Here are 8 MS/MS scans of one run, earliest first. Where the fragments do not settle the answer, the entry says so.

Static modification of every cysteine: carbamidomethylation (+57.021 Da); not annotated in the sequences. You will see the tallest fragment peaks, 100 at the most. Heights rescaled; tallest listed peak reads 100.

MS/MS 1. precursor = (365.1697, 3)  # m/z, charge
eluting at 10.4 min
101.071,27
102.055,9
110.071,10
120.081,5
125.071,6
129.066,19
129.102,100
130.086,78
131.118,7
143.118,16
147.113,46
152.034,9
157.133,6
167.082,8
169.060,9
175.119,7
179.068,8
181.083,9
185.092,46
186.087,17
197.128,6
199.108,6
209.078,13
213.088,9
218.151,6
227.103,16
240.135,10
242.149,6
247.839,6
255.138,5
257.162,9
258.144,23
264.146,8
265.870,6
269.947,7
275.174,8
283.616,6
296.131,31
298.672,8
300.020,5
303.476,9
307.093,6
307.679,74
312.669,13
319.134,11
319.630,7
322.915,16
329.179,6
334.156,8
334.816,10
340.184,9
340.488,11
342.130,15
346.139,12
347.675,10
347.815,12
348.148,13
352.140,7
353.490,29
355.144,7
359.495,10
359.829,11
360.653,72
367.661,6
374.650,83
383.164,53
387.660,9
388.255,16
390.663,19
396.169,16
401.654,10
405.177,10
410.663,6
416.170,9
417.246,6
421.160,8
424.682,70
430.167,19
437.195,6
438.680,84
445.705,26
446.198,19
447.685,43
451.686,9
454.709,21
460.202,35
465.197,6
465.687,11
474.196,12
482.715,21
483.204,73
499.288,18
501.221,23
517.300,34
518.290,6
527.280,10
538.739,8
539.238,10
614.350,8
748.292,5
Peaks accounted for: y1 +K 147.113 | y2 +A 218.151 | y8^2 405.177 | y9^2 +V 454.709 | y9^3 303.476 | b2 +GQ 186.087 | b8 748.292 | y1-H2O 129.102 | y1-NH3 130.086 | y3-NH3 329.179 | y5-H2O^2 283.616 | y6-H2O^2 319.134 | y6-NH3^2 319.630 | y7-H2O^2 367.661 | y8-H2O^2 396.169 | y9-H2O^2 445.705 | y9-NH3^2 446.198 | b2-NH3 169.060 | a3 257.162 | precursor-NH3^3 359.495 | imm. Q 101.071 | precursor-NH3^3 iso1 359.829
First choice: GQVGPAAEQAK and a calcium ion in place of two protons (+37.947 Da), position not fixed by the fragments
Match confidence: 0.90
Also possible: n/a

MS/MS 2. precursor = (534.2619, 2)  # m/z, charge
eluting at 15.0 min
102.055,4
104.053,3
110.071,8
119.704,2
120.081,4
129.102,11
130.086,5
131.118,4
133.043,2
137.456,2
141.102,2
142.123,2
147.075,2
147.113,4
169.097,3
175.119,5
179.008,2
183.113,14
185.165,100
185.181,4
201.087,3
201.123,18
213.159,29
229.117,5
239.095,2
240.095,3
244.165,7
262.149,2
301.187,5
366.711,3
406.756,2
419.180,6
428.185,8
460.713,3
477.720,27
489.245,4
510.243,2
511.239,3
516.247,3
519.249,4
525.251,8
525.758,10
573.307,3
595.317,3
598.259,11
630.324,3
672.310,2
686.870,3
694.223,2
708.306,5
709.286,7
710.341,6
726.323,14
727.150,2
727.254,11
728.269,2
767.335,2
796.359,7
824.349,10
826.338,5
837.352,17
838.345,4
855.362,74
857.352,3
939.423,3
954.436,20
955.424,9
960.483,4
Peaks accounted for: no assignments
First choice: no reliable match

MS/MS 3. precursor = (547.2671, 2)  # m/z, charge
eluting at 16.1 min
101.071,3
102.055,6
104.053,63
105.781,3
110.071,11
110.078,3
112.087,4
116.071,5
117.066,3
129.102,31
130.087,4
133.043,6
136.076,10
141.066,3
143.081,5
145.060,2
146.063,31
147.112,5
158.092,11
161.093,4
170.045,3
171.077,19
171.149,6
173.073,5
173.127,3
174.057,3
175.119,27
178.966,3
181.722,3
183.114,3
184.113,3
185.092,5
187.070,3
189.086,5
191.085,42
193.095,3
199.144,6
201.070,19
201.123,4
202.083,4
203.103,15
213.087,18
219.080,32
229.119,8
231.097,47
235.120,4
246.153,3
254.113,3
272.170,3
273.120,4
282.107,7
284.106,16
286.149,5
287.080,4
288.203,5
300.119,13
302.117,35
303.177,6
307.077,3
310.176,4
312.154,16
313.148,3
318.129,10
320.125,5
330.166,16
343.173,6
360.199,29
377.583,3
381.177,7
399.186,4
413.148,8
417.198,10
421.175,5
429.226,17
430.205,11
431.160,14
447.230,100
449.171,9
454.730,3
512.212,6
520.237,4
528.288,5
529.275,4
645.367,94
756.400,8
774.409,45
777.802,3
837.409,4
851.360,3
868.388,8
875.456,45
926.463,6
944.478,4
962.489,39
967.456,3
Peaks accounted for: y1 +R 175.119 | y2 +A 246.153 | y3 +G 303.177 | y4 +G 360.199 | y5 +S 447.230 | y7 +VV 645.367 | y8 +Q[Deamidated] 774.409 | y9 +T 875.456 | y10 +S 962.489 | b2 +MS 219.080 | b3 +T 320.125 | b4 +Q[Deamidated] 449.171 | y1-NH3 158.092 | y3-NH3 286.149 | y4-NH3 343.173 | y5-NH3 430.205 | y6-H2O 528.288 | y6-NH3 529.275 | y8-H2O 756.400 | y10-H2O 944.478 | b2-H2O 201.070 | b3-H2O 302.117 | b4-H2O 431.160 | a2 191.085 | a4 421.175 | int(SG-CO) 117.066 | int(SG) 145.060 | int(ST-CO) 161.093 | int(ST-H2O) 171.077 | int(VV-CO) 171.149 | int(ST) 189.086 | int(VV) 199.144 | int(Q[Deamidated]V-CO) 201.123 | int(SGG) 202.083 | int(TQ[Deamidated]-CO) 203.103 | int(TQ[Deamidated]-H2O) 213.087 | int(Q[Deamidated]V) 229.119 | int(TQ[Deamidated]) 231.097 | int(SGGA) 273.120 | int(STQ[Deamidated]-H2O) 300.119 | int(TQ[Deamidated]V-H2O) 312.154 | int(STQ[Deamidated]) 318.129 | int(TQ[Deamidated]V) 330.166 | int(STQ[Deamidated]V) 417.198 | imm. M 104.053 | imm. R-NH3 112.087
First choice: MSTQ[Deamidated]VVSGGAR
Match confidence: 0.99
Also possible: n/a

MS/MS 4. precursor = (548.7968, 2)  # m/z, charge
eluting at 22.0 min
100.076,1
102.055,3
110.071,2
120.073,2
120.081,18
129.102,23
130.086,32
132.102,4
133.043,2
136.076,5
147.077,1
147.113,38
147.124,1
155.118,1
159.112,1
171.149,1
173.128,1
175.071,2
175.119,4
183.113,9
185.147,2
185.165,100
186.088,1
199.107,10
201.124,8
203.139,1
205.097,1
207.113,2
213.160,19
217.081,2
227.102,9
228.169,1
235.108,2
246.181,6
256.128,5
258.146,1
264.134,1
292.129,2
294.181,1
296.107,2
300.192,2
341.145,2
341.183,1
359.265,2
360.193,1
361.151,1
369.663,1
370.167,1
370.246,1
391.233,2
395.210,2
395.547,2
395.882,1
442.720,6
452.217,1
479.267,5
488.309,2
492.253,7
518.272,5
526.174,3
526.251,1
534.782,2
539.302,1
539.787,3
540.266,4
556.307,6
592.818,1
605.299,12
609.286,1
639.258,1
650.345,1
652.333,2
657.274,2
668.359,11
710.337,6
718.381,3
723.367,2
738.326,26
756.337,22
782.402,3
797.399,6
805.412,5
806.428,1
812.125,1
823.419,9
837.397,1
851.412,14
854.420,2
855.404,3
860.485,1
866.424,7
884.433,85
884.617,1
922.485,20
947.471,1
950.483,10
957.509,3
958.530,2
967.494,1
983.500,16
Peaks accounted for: y1 +K 147.113 | y2 +V 246.181 | y3 +L 359.265 | y4 +E 488.309 | y7 +E[Cation:Na]SA 797.399 | y8 +S 884.433 | y8^2 442.720 | y9 +V 983.500 | y9^2 492.253 | b2 +LV 213.160 | b3 +S 300.192 | b6 +E[Cation:Na]SA 609.286 | b7 +E 738.326 | b8 +L 851.412 | b9 +V 950.483 | y1-H2O 129.102 | y1-NH3 130.086 | y2-H2O 228.169 | y8-H2O 866.424 | a2 185.165 | a7 710.337 | a8 823.419 | a9 922.485 | precursor-H2O^2 539.787 | imm. E 102.055
First choice: LVSESAELVK and a sodium ion in place of a proton (+21.982 Da), position not fixed by the fragments
Match confidence: 0.90
Also possible: n/a

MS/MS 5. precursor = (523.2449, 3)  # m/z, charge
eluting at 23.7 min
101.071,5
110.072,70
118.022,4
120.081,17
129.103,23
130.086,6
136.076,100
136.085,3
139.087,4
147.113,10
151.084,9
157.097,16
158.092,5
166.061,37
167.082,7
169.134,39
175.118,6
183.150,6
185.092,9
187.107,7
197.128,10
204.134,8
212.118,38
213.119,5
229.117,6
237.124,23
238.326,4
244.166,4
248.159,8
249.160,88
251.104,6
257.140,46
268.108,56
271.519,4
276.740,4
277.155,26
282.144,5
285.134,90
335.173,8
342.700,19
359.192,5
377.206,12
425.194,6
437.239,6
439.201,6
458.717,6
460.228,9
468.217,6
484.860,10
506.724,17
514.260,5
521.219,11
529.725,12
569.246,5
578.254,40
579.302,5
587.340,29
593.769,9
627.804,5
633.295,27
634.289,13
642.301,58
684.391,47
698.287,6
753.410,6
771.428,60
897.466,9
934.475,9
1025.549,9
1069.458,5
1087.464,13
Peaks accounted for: y1 +K 147.113 | y2 +P 244.166 | y10 1087.464 | y11^2 +V 593.769 | y12^2 +P 642.301 | b2 +FH 285.134 | y1-H2O 129.103 | y1-NH3 130.086 | y10-H2O 1069.458 | y12-H2O^2 633.295 | a2 257.140 | imm. H 110.072 | imm. F 120.081 | imm. Y 136.076
First choice: FHPVSGEVNGVYPK plus a calcium ion in place of two protons (+37.947 Da), site not determined
Match confidence: 0.40
Also possible: n/a

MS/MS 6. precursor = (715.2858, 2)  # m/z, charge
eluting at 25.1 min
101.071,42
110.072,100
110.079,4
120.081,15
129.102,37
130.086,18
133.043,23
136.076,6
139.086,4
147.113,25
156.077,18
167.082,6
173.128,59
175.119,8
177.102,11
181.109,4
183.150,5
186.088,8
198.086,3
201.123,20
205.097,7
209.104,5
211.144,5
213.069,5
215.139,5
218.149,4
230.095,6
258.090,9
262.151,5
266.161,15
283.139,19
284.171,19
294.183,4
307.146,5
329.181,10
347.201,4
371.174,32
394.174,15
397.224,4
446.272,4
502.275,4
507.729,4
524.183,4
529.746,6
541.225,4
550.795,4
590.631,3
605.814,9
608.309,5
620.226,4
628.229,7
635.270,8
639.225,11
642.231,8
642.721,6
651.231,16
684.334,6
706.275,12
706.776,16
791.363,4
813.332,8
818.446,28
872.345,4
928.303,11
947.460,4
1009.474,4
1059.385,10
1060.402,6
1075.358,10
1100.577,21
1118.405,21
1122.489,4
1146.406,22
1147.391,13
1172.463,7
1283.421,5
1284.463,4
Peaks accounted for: y1 +K 147.113 | y2 +H 284.171 | y4 +FA 502.275 | y6 +CE 791.363 | y8 +MD[Cation:Na] 1059.385 | y9 +L 1172.463 | y10^2 +P 635.270 | b2 +CP 258.090 | b3 +L 371.174 | b5 +MD[Cation:Na] 639.225 | b7 +CE 928.303 | b8 +F 1075.358 | b9 +A 1146.406 | b10^2 +H 642.231 | y1-H2O 129.102 | y1-NH3 130.086 | y2-H2O 266.161 | a1 133.043 | a2 230.095 | a9 1118.405 | precursor-H2O^2 706.275 | precursor-NH3^2 706.776 | int(AH-CO) 181.109 | int(PL-CO) 183.150 | int(AH) 209.104 | int(PL) 211.144 | imm. H 110.072 | imm. F 120.081
First choice: CPLMDCEFAHK with a sodium ion in place of a proton (+21.982 Da) (unlocalised)
Match confidence: 0.90
Also possible: n/a

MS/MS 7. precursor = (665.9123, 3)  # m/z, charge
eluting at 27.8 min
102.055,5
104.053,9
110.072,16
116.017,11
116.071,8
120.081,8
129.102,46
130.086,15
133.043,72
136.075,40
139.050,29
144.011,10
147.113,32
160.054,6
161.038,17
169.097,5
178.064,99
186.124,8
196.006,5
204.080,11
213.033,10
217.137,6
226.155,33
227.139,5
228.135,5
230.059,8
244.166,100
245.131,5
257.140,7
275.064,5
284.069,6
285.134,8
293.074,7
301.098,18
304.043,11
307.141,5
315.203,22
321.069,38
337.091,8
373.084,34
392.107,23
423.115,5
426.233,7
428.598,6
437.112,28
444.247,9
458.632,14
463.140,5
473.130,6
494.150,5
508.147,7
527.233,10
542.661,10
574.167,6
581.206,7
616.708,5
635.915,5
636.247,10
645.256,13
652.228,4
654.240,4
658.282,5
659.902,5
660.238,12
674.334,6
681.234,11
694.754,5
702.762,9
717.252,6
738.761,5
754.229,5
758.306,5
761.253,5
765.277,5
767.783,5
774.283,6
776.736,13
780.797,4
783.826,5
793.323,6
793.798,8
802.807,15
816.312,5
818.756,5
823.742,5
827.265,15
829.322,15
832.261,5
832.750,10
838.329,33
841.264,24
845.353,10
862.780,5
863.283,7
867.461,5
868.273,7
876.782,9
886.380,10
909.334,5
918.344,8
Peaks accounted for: y1 +K 147.113 | y2 +P 244.166 | y3 +A 315.203 | y4 +E 444.247 | y6 +TE 674.334 | y12^2 702.762 | y14^2 +AE 802.807 | y15^2 +A 838.329 | y16^2 +C 918.344 | b2 +CC 321.069 | b3 +A 392.107 | b4 +A 463.140 | y1-H2O 129.102 | y1-NH3 130.086 | y2-H2O 226.155 | y2-NH3 227.139 | y4-H2O 426.233 | y14-H2O^2 793.798 | y15-H2O^2 829.322 | y16-H2O^2 909.334 | b5-H2O 574.167 | a1 133.043 | a2 293.074 | precursor-H2O^3 659.902 | precursor-NH3^3 660.238 | imm. E 102.055 | imm. F 120.081
First choice: CCAAEDQAACFTEEAPK, carrying a calcium ion in place of two protons (+37.947 Da) at an undetermined site
Match confidence: 0.90
Also possible: n/a

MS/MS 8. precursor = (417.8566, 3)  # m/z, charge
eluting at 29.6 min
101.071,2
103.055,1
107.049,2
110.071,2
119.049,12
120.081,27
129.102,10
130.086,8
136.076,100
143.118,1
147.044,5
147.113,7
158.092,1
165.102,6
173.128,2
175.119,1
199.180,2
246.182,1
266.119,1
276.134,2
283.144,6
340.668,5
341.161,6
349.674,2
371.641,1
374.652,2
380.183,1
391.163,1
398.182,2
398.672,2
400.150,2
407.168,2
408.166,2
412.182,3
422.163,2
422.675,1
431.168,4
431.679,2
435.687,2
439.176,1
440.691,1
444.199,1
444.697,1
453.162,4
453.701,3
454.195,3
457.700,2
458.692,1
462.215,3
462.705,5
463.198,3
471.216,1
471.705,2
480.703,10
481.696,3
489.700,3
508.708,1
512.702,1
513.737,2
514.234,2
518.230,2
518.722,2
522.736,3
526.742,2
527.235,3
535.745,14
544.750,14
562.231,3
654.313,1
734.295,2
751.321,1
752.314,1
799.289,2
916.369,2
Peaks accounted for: y1 +K 147.113 | y2 +V 246.182 | y8^2 471.216 | y9^2 +F 544.750 | y1-H2O 129.102 | y1-NH3 130.086 | y7-H2O^2 398.182 | y7-NH3^2 398.672 | y8-H2O^2 462.215 | y8-NH3^2 462.705 | y9-H2O^2 535.745 | b3-NH3 422.163 | a2 283.144 | precursor-NH3^3 412.182 | int(FQ) 276.134 | imm. Q 101.071 | imm. F 120.081 | imm. Y 136.076
First choice: YFQDAIETVK plus a calcium ion in place of two protons (+37.947 Da), site not determined
Match confidence: 0.30
Also possible: n/a

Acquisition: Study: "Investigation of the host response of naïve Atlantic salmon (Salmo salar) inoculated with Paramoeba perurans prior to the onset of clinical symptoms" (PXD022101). Source organism: Salmo salar. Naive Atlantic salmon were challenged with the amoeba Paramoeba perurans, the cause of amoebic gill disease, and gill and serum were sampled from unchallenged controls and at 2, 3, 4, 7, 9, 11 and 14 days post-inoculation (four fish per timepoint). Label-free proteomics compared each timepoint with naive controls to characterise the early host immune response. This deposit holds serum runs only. Sample conditions: material: blood serum. The proteins had been digested by trypsin. Mass spectrometer: Q Exactive. Fragmentation method: HCD.